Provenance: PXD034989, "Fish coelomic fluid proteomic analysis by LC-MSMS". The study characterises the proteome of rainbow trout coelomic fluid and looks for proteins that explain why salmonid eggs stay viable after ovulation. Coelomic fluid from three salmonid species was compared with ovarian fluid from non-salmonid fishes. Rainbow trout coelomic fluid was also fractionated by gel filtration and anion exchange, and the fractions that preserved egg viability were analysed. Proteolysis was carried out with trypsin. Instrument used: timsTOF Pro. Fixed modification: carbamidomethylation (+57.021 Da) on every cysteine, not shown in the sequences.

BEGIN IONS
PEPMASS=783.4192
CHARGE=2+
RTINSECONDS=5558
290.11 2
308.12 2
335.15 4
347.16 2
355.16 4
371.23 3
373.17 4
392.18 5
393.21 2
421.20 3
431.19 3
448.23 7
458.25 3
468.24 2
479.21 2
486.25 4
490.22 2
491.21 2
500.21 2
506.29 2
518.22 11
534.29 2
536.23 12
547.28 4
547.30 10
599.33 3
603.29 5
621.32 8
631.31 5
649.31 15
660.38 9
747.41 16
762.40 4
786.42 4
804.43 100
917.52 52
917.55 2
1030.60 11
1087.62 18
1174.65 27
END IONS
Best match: DLYSGLIGSLVICR
Chance of being right: 99%
Not ruled out: -
PTMs: only the fixed ones; Error: -2.9 ppm; Source protein: Hephaestin (cp, A0A8C9YR00); Protein positions: 892-905; Neutral mass: 1564.824 Da
Fragment matches:
m/z 335.15: y(2)
m/z 448.23: y(3)
m/z 547.30: y(4)
m/z 660.38: y(5)
m/z 747.41: y(6)
m/z 804.43: y(7)
m/z 917.52: y(8)
m/z 1030.60: y(9)
m/z 1087.62: y(10)
m/z 1174.65: y(11)
m/z 392.18: b(3)
m/z 479.21: b(4)
m/z 536.23: b(5)
m/z 649.31: b(6)
m/z 762.40: b(7)
m/z 786.42: y(7)-H2O
m/z 518.22: b(5)-H2O
m/z 631.31: b(6)-H2O
m/z 621.32: a(6)
m/z 290.11: internal YSG-H2O
m/z 308.12: internal YSG
m/z 371.23: internal SGLI
m/z 421.20: internal LYSG